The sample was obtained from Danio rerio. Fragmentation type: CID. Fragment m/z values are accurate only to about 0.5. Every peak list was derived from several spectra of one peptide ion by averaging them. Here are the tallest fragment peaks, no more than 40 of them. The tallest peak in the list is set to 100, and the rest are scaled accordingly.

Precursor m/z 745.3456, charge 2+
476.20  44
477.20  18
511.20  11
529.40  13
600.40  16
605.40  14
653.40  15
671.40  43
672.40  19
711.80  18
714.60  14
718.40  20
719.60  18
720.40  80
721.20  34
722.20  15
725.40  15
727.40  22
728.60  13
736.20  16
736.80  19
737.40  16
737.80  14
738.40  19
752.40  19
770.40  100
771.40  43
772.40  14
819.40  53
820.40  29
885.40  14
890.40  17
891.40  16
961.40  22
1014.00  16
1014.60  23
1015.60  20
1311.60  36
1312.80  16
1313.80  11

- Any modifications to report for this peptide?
  Yes, modified as follows: carbamidomethylation on C15.

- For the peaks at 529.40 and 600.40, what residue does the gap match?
  Gap: 71.00 | Match: alanine (A) | Residue mass: 71.04

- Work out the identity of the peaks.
  b9 = 770.40, y6 = 720.40, y7 = 819.40, y4 = 476.20, b9 13C = 771.40, b8 = 671.40, b14 = 1311.60, y7 13C = 820.40, y9 = 961.40, b9-H2O = 752.40, b8 13C = 672.40, y4 13C = 477.20, y8 = 890.40, parent-H2O(2+) = 736.20, b7 = 600.40, b8-H2O = 653.40, y5 = 605.40, b10 = 885.40, b6 = 529.40, b6-H2O = 511.20

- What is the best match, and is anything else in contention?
  1) AVTEGAAAVDEPSIC(+57.02), near certain, 99%

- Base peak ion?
  What appears at m/z 770.40 is b9, namely the first 9 residues (AVTEGAAAV), charge 1+.